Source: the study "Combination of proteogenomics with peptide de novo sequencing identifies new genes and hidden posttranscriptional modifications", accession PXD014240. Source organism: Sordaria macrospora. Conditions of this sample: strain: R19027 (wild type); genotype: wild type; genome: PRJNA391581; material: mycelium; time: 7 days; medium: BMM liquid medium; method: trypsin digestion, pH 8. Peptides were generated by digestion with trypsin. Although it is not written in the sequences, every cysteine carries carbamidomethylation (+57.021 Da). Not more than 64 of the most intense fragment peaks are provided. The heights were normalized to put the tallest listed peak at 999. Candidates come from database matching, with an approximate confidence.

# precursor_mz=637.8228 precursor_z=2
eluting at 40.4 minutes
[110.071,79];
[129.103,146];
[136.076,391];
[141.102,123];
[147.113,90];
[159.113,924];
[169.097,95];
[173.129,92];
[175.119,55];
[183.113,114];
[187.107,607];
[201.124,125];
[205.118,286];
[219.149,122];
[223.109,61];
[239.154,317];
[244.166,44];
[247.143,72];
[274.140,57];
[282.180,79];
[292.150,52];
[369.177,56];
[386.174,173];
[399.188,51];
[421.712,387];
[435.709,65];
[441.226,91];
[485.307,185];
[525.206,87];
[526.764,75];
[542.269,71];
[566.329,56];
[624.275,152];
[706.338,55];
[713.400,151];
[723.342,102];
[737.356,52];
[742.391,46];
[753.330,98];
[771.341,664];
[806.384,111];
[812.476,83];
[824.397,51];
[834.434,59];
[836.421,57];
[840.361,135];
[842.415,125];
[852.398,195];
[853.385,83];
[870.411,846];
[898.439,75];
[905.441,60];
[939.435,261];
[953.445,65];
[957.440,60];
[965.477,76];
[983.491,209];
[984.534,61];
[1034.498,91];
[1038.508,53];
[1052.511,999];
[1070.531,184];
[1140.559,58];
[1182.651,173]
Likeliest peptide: FVGHTNDVLSVS
Reliability: 0.99
PTMs: none
Error: +0.6 ppm
Bond coverage: 7 of 11
Peak annotations:
110.07: imm(H)
173.13: internal LS-CO
183.11: internal LS-H2O
187.11: y2-H2O
201.12: internal LS
205.12: y2
219.15: a2
247.14: b2
274.14: y3-H2O
292.15: y3
386.17: b7 2+
435.71: b8 2+
441.23: b4
526.76: b10-H2O 2+
542.27: b5
753.33: b7-H2O
771.34: b7
842.42: a8
852.40: b8-H2O
853.39: b8-NH3
870.41: b8
965.48: b9-H2O
983.49: b9
1052.51: b10-H2O
1070.53: b10